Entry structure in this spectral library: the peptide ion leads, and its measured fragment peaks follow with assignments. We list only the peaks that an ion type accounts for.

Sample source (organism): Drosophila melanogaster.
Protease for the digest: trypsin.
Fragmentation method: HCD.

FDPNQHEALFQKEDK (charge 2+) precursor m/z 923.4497
* (120.081;20) [immonium F]
* (129.103;28) [y1-H2O]
* (147.114;13) [y1]
* (262.141;29) [y2]
* (340.163;35) [int PNQ]
* (373.173;25) [y3-H2O]
* (391.182;26) [y3]
* (470.209;11) [b8(2+)]
* (477.223;15) [int PNQH]
* (519.281;26) [y4]
* (606.268;14) [int PNQHE]
* (630.319;9) [y5-NH3]
* (647.341;13) [y5]
* (677.303;12) [int PNQHEA]
* (719.846;10) [b12-NH3(2+)]
* (739.323;10) [b6]
* (783.892;16) [y13-NH3(2+)]
* (784.387;22) [y13-NH3(2+) iso1]
* (792.396;76) [y13(2+)]
* (792.898;100) [y13(2+) iso1]
* (841.392;11) [b14-H2O(2+)]
* (907.495;15) [y7]
* (939.401;9) [b8]
* (978.530;27) [y8]
* (1052.483;10) [b9]
* (1107.565;25) [y9]
* (1244.631;34) [y10]
Assignment confidence: very strong, 99%

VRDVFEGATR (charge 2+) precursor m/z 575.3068
* (112.088;10) [immonium R-NH3]
* (158.093;23) [y1-NH3]
* (175.120;67) [y1]
* (239.151;62) [b2-NH3]
* (256.178;23) [b2]
* (259.141;26) [y2-NH3]
* (354.178;25) [b3-NH3]
* (371.205;34) [b3]
* (404.227;73) [y4]
* (453.247;7) [b4-NH3]
* (517.259;11) [y9-NH3(2+)]
* (525.773;7) [y9(2+)]
* (533.270;19) [y5]
* (566.301;15) [p-H2O(2+)]
* (566.798;19) [p-NH3(2+)]
* (617.344;11) [b5]
* (680.340;42) [y6]
* (718.391;12) [a6]
* (746.386;53) [b6]
* (779.409;48) [y7]
* (803.406;21) [b7]
* (846.453;19) [a8]
* (874.446;41) [b8]
* (876.428;10) [y8-H2O]
* (877.416;6) [y8-NH3]
* (894.436;100) [y8]
* (947.498;18) [a9]
* (957.483;9) [b9-H2O]
* (975.494;16) [b9]
* (1033.513;21) [y9-NH3]
Assignment confidence: very strong, 99%

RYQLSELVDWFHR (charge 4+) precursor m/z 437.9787
* (101.071;6) [immonium Q]
* (102.056;12) [immonium E]
* (110.072;8) [immonium H]
* (112.088;5) [immonium R-NH3]
* (120.082;7) [immonium F]
* (136.076;6) [immonium Y]
* (159.092;18) [immonium W]
* (175.120;29) [y1]
* (189.088;14) [int SE-CO]
* (217.083;34) [int SE]
* (292.177;6) [a2]
* (312.159;6) [int LSE-H2O]
* (312.178;25) [y2]
* (320.173;32) [b2]
* (330.167;14) [int LSE]
* (420.237;21) [a3]
* (431.203;6) [b3-NH3]
* (448.233;100) [b3]
* (459.248;32) [y3]
* (533.321;24) [a4]
* (544.292;7) [b4-NH3]
* (561.315;35) [b4]
* (630.337;12) [b5-H2O]
* (645.330;47) [y4]
* (648.350;7) [b5]
* (743.331;7) [y5-NH3]
* (760.356;86) [y5]
* (777.391;10) [b6]
* (859.427;38) [y6]
* (972.510;10) [y7]
Assignment confidence: very strong, 99%